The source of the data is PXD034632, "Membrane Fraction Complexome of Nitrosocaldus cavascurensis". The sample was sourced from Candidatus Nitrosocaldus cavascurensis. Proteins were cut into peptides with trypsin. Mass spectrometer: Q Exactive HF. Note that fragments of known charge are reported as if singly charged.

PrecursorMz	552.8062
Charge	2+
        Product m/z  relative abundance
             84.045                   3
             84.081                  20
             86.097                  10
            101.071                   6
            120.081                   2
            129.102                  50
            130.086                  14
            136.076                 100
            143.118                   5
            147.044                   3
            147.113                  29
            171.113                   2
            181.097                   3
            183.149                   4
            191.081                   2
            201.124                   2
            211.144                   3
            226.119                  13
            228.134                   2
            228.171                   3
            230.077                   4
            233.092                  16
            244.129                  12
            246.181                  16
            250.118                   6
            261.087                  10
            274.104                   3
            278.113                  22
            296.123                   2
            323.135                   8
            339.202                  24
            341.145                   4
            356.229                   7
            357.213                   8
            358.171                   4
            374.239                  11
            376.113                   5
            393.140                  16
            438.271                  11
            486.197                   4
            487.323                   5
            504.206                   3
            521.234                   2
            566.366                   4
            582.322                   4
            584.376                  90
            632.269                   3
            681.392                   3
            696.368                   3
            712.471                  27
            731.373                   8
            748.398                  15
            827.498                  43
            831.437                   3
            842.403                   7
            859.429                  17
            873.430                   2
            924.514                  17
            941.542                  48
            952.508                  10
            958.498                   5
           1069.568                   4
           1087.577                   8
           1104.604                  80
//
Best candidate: YNDKPIQVK (confidence 0.99)
Formula: C50H81N13O15
Theoretical neutral mass: 1103.5975 Da
Precursor mass error: +0.3 ppm
Bonds covered: 8 of 8
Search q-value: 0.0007
Precursor neutral mass: 1103.598 Da
Assigned peaks: 147.113 -> y1; 246.181 -> y2; 374.239 -> y3; 487.323 -> y4; 584.376 -> y5; 712.471 -> y6; 827.498 -> y7; 941.542 -> y8; 278.113 -> b2; 393.140 -> b3; 521.234 -> b4; 731.373 -> b6; 859.429 -> b7; 958.498 -> b8; 129.102 -> y1-H2O; 130.086 -> y1-NH3; 228.171 -> y2-H2O; 356.229 -> y3-H2O; 357.213 -> y3-NH3; 924.514 -> y8-NH3; 261.087 -> b2-NH3; 376.113 -> b3-NH3; 504.206 -> b4-NH3; 842.403 -> b7-NH3; 250.118 -> a2; 831.437 -> a7; 1104.604 -> prec; 183.149 -> internal PI-CO; 211.144 -> internal PI; 228.134 -> internal QV; 230.077 -> internal ND; 244.129 -> internal DK; 339.202 -> internal PIQ; 358.171 -> internal NDK; 438.271 -> internal PIQV; 84.045 -> immonium Q-NH3; 84.081 -> immonium K-NH3; 86.097 -> immonium L/I; 101.071 -> immonium Q; 136.076 -> immonium Y